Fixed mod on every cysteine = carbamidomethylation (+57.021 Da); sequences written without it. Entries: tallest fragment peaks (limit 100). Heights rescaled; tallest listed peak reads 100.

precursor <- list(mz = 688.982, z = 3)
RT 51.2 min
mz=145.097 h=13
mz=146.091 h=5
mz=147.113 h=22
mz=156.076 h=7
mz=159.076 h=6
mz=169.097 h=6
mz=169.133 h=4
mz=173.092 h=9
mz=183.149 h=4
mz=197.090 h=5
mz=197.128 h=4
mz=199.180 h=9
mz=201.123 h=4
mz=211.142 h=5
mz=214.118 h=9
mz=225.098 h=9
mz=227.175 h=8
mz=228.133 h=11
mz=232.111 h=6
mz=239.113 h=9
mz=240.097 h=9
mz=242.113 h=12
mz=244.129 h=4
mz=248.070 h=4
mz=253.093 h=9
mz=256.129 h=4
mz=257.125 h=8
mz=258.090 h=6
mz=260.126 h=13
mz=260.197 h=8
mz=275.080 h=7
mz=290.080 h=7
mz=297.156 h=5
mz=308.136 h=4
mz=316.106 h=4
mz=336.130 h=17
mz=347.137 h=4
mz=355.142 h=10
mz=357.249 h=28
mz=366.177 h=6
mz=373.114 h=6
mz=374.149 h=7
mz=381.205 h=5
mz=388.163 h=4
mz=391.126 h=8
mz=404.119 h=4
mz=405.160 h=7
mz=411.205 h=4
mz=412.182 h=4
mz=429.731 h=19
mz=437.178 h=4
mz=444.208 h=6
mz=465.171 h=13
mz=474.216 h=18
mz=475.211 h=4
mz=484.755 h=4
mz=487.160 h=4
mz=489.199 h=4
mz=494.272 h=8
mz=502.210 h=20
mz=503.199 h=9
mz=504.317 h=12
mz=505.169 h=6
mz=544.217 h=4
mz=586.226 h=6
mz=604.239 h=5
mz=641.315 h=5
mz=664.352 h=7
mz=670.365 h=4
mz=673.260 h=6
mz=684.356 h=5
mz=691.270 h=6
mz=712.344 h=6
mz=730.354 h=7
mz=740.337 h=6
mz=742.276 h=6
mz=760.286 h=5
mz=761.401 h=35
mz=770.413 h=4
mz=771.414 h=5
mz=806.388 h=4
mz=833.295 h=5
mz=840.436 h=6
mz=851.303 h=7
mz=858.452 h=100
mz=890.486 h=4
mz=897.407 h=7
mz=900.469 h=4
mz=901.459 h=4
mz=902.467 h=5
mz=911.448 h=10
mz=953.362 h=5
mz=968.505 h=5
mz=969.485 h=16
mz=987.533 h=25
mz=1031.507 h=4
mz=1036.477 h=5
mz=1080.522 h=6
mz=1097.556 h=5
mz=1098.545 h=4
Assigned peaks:
| m/z | ion |
|---|---|
| 147.11 | y1 |
| 260.20 | y2 |
| 357.25 | y3 |
| 504.32 | y4 |
| 664.35 | y5 |
| 761.40 | y6 |
| 381.21 | y6++ |
| 858.45 | y7 |
| 429.73 | y7++ |
| 214.12 | b2 |
| 374.15 | b3 |
| 604.24 | b5 |
| 691.27 | b6 |
| 851.30 | b7 |
| 969.49 | y8-NH3 |
| 197.09 | b2-NH3 |
| 586.23 | b5-H2O |
| 673.26 | b6-H2O |
| 833.30 | b7-H2O |
| 347.14 | int SCV |
| 355.14 | int PPC |
| 388.16 | int CVQ |
| 391.13 | int CET |
| 405.16 | int PCF |
| 502.21 | int PPCF |
| 505.17 | int NCET |
| 712.34 | int PPCFPL |
Sequences that fit:
1. VNCETSCVQQPPCFPLK picked at isotope +1	highly likely
Modified residues: only the fixed ones; Molecular formula: C87H138N24O28S3; Theoretical neutral mass: 2062.9275 Da; Intensity explained: 43%; Bonds covered: 12 of 16
Likely co-fragmented peptide: TALDKIEEMEMTNSHLAK (3+, m/z 687.67): b2 173.09, y7 770.41, b8 900.47, y8 901.46, b9 1031.51

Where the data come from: The sample was taken from Homo sapiens. Recorded for this sample: clinical group: rheumatoid arthritis; material: CD14+ monocytes; treatment: tocilizumab; time: 4 months; method: LC-MS/MS Q Exactive. Fragmentation technique: HCD.